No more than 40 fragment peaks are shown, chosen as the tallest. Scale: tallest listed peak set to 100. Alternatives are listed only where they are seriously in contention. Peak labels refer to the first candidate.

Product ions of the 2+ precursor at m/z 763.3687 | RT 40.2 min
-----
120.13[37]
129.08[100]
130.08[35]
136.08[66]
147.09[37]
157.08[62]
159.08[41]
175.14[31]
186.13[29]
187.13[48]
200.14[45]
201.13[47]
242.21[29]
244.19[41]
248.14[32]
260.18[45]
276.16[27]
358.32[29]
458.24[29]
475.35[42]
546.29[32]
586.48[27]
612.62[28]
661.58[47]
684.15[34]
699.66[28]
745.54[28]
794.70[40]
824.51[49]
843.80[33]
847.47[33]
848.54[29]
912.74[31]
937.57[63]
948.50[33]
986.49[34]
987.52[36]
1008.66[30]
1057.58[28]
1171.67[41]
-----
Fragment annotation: 129.08 y1-H2O; 136.08 immonium Y; 147.09 y1; 244.19 b3; 248.14 y2; 358.32 b4; 458.24 y4-NH3; 475.35 y4; 661.58 y6; 824.51 y7; 937.57 y8; 1008.66 y9
Peptide matches:
- GGENC(cam)ALYSVNLTK - secure, 99%
Formula: C64H104N18O23S | Explained intensity: 36% | Cleavages seen: 9 of 13 | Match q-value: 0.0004 | Protein match: Uncharacterized protein (A0A913YB80) | Residues: 2206-2219 | Organism: Exaiptasia diaphana | Residues whose order the peaks leave open: G1-E3, S9-V10, N11-L12

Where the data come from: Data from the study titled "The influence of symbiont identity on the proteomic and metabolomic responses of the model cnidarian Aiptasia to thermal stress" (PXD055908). The sample is from Exaiptasia diaphana. Experimental condition: material: host tissue fraction (symbionts removed). Protease for the digest: trypsin. Instrument and fragmentation method: Orbitrap Fusion Lumos, HCD. Expect fragment mass errors of up to 0.5 m/z.